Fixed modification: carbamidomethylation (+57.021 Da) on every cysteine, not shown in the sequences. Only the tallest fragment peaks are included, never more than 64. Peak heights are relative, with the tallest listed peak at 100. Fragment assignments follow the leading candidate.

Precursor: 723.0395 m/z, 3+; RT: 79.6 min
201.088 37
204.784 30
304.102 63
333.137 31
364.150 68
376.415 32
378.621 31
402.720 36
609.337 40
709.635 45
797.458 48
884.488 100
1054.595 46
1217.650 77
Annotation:
- 797.46: y7
- 884.49: y8
- 1054.60: y10
- 1217.65: y11
- 609.34: y11^2+
- 201.09: int. AE
- 364.15: int. YAE
Top hit: DSTK[Acetyl]YAEIYGISSAHTLLR (60%)
Observed mass: 2166.097 Da

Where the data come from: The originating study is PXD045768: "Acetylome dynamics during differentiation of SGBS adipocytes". The analysed material came from Homo sapiens. Sample conditions: strain: SGBS; material: differentiating adipocytes (cells); treatment: adipogenic differentiation; extract: acetyl-lysine immunoaffinity enriched peptides. The peptides come from proteins digested with trypsin. The measurements were made on Q Exactive HF.